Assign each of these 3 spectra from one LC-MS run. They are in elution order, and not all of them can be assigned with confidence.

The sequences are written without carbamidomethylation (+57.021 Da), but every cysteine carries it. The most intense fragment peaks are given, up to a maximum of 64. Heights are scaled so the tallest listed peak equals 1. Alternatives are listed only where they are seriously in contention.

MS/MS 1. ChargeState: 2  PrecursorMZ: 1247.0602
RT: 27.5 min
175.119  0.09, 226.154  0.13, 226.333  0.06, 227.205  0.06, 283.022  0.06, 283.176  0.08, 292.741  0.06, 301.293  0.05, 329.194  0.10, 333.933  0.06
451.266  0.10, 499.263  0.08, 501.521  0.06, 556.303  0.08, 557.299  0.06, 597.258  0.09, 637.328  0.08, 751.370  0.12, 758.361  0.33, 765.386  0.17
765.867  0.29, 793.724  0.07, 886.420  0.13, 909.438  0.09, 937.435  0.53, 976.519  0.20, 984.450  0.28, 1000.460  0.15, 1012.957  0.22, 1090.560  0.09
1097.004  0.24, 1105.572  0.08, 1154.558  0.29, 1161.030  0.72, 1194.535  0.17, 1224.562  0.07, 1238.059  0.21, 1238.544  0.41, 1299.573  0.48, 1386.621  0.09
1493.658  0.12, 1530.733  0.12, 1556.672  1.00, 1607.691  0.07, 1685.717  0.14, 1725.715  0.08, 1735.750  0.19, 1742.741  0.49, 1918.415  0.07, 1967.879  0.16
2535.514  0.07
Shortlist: {"GDAGPAGPKGEP[+15.9949]GSP[+15.9949]GENGAP[+15.9949]GQMGPR": "65%", "GDAGPAGPKGEP[+15.9949]GSP[+15.9949]GENGAPGQM[+15.9949]GPR": "5%"}
The fragments leave the site open.
Explained peaks under the best match:
y(1) +R	175.119
y(3) +GP	329.194
y(7)	758.361
y(9) +GA	886.420
y(10) +N	1000.460
y(13) +P[+15.9949]GE	1299.573
y(16) +P[+15.9949]GS	1556.672
y(17) +E	1685.717
y(18) +G	1742.741
y(20) +PK	1967.879
y(20) 2+	984.450
y(21) 2+ +G	1012.957
y(23) 2+ +PA	1097.004
y(25) 2+ +AG	1161.030
b(9)	751.370
b(11) +GE	937.435
b(14) +P[+15.9949]GS	1194.535
b(17) +P[+15.9949]GE	1493.658
b(18) +N	1607.691
b(20) +GA	1735.750
y(18)-NH3	1725.715
a(11)	909.438
parent-H2O 2+	1238.059
parent-NH3 2+	1238.544
int(PK)	226.154
int(GPK)	283.176
int(PAGPK)	451.266

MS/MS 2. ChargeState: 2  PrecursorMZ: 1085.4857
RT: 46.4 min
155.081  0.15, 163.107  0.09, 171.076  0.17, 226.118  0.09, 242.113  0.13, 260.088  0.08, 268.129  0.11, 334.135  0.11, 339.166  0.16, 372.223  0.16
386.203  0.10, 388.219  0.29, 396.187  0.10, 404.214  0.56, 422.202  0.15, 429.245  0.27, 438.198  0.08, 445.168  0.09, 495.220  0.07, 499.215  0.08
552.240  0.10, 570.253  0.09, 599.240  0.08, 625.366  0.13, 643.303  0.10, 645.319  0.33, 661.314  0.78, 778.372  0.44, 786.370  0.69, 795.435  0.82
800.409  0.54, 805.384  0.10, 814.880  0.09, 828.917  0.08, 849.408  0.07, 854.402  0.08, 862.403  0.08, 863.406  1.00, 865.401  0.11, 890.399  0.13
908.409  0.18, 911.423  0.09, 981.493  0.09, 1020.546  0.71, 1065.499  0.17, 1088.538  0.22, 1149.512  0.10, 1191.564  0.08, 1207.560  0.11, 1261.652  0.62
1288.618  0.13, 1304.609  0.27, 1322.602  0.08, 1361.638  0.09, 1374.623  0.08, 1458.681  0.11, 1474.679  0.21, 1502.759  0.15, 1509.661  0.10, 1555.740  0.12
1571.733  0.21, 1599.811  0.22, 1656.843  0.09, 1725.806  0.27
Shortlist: none found

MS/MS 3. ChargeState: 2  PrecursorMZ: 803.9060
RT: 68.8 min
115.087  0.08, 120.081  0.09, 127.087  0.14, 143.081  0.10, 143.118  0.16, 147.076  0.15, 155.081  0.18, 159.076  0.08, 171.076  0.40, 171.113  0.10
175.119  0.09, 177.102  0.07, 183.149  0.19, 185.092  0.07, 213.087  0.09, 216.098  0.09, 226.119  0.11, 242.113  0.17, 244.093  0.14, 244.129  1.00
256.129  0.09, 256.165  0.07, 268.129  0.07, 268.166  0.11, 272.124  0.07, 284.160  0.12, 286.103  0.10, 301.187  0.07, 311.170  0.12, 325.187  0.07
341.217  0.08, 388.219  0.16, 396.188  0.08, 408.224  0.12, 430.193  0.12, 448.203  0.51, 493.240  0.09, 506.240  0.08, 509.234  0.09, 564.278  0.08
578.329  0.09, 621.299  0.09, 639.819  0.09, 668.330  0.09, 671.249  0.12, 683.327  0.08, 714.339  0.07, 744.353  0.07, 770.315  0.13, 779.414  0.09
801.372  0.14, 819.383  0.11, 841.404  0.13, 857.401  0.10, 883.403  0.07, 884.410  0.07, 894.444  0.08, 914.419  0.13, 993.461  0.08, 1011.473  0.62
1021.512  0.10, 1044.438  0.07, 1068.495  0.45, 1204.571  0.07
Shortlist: {"GLTGPIGPP[+15.9949]GP[+15.9949]AGAP[+15.9949]GDK": "25%"}
Explained peaks:
y(8)	744.353
y(9) +G	801.372
y(10) +P[+15.9949]	914.419
y(11) +P	1011.473
y(11) 2+	506.240
y(12) +G	1068.495
y(14) 2+ +PI	639.819
y(15) 2+ +G	668.330
b(2) +GL	171.113
y(2)-H2O	244.129
y(11)-H2O	993.461
b(4)-H2O	311.170
b(5)-H2O	408.224
b(7)-H2O	578.329
a(2)	143.118
int(GP[+15.9949]A)	242.113
int(TGP)	256.129
int(GPP[+15.9949])	268.129
int(GPI)	268.166
int(P[+15.9949]GD)	286.103
int(GPIG)	325.187
int(PP[+15.9949]GP[+15.9949]AG)	509.234

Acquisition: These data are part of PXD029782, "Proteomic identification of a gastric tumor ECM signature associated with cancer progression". The sample derives from Homo sapiens. Tissue fragments decellularized (hypotonic buffer, 0.1% SDS, DNase); ECM homogenized in urea, reduced with DTT, alkylated with iodoacetamide, digested with PNGaseF and trypsin/Lys-C; label-free nanoLC-MS/MS on Ultimate 3000 with Q Exactive. Recorded for this sample: material: normal distant gastric mucosa ECM (decellularized); clinical group: gastric adenocarcinoma patient. Protease for the digest: trypsin. For these measurements the instrument was Q Exactive and fragmentation was done by HCD.